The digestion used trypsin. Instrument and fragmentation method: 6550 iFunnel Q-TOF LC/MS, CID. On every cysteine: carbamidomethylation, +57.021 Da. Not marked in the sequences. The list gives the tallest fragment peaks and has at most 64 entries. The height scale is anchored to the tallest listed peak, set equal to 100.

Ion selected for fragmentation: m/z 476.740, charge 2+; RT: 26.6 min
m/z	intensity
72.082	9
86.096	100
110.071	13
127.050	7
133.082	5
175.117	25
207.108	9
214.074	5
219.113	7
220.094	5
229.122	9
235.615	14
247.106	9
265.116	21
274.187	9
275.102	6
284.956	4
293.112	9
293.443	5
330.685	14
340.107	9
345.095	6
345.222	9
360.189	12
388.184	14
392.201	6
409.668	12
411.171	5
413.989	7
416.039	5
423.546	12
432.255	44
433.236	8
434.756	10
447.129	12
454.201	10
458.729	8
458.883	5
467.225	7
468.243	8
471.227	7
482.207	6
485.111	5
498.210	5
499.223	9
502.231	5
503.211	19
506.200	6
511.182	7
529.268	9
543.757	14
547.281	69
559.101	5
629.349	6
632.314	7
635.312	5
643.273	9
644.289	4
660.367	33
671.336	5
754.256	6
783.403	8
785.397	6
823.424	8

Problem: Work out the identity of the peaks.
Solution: 175.12: y(1), 274.19: y(2), 345.22: y(3), 432.26: y(4), 547.28: y(5), 660.37: y(6), 330.69: y(6)++, 823.42: y(7), 293.11: b(2), 529.27: y(5)-H2O, 275.10: b(2)-H2O, 388.18: b(3)-H2O, 503.21: b(4)-H2O, 265.12: a(2), 72.08: immonium V, 86.10: immonium L/I

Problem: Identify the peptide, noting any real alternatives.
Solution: EYIDSAVR (very high, 99%)